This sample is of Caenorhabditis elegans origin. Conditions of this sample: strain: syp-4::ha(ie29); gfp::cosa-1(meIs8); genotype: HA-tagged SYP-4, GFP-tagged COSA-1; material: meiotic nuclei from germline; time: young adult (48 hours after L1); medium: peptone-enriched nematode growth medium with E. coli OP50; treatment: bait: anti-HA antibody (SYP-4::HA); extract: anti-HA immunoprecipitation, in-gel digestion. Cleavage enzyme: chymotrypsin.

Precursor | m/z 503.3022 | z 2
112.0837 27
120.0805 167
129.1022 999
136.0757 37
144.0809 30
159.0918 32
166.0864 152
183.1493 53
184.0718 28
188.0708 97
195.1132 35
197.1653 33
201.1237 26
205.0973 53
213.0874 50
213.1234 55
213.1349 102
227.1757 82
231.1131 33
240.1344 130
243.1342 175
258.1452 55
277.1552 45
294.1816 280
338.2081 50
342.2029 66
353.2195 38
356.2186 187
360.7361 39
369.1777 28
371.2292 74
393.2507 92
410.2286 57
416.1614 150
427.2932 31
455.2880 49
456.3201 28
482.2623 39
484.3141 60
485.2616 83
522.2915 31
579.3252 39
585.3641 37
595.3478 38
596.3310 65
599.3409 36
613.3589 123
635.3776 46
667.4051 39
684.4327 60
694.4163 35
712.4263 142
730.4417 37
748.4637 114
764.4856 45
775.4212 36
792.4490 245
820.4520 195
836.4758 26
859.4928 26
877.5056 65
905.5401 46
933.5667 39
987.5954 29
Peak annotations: {"166.09": "y1", "294.18": "y2", "393.25": "y3", "522.29": "y4", "635.38": "y5", "748.46": "y6", "877.51": "y7", "258.15": "b2", "371.23": "b3", "484.31": "b4", "613.36": "b5", "712.43": "b6", "277.16": "y2-NH3", "859.49": "y7-H2O", "240.13": "b2-H2O", "353.22": "b3-H2O", "595.35": "b5-H2O", "596.33": "b5-NH3", "694.42": "b6-H2O", "456.32": "a4", "585.36": "a5", "684.43": "a6", "338.21": "internal ELL-H2O", "342.20": "internal LEV", "356.22": "internal ELL", "455.29": "internal LLEV", "485.26": "internal ELLE", "120.08": "imm. F"}
Peptide: KELLEVKF - 99%
Error: -0.8 ppm
Intensity explained: 43%
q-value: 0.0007
Protein match: Nitric oxide synthase-interacting protein homolog (R05G6.4, Q21755)
Taxon: Caenorhabditis elegans
Precursor neutral mass: 1004.590 Da